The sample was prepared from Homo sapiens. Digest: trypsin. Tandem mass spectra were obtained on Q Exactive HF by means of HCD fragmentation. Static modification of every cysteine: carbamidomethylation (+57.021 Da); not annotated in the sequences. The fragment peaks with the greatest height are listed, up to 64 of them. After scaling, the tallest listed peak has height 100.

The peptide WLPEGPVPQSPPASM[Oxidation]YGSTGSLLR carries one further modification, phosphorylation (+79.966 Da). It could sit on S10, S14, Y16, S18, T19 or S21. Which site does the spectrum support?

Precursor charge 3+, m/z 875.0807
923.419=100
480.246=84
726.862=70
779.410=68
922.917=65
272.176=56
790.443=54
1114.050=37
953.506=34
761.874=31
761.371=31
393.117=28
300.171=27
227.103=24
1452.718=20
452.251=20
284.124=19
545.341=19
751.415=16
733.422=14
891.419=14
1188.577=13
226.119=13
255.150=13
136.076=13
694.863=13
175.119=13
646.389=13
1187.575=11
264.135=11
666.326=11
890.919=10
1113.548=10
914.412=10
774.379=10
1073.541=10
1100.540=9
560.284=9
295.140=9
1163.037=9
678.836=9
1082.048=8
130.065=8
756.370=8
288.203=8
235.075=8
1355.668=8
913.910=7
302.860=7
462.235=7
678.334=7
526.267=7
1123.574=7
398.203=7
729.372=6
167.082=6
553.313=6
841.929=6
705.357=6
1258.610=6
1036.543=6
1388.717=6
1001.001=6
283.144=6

Ion(s) y14^2+ at 726.862, y11 at 1187.575 and y14 at 1452.718: match for S10, no match for S14. Localization to S10 is in line with y14^2+ at 726.862, y9 at 953.506 and y14 at 1452.718; localization to Y16 is not. Modification at S10 explains y14^2+ at 726.862, y8 at 790.443 and y9 at 953.506; modification at S18 does not. The modification is placed on S10, which gives WLPEGPVPQS[Phospho]PPASM[Oxidation]YGSTGSLLR.

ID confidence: 99%
Peak annotations: immonium Y at 136.076; y1 at 175.119; internal-PQ at 226.119; internal-PE at 227.103; internal-SM[Oxidation] at 235.075; a2 at 272.176; internal-PEG at 284.124; y2 at 288.203; b2 at 300.171; internal-PQS[Phospho] at 393.117; internal-PEGPV at 480.246; b4 at 526.267; y5 at 545.341; y6 at 646.389; y13^2+ at 678.334; y13^2+ iso1 at 678.836; y14-CH4SO^2+ at 694.863; y14^2+ at 726.862; y7 at 733.422; a7 at 751.415; y15-H3PO4^2+ at 761.371; y15-H3PO4^2+ iso1 at 761.874; b7 at 779.410; y8 at 790.443; y17-CH4SO^2+ at 890.919; y17-CH4SO^2+ iso1 at 891.419; y17-H2O^2+ at 913.910; y17-NH3^2+ at 914.412; y17^2+ at 922.917; y17^2+ iso1 at 923.419; y9 at 953.506; y10-CH4SO at 1036.543; b10-H3PO4 at 1073.541; y10 at 1100.540; y22-H3PO4^2+ at 1113.548; y11-CH4SO at 1123.574; y11 at 1187.575; y11 iso1 at 1188.577; y12 at 1258.610; y13 at 1355.668; y14-CH4SO at 1388.717; y14 at 1452.718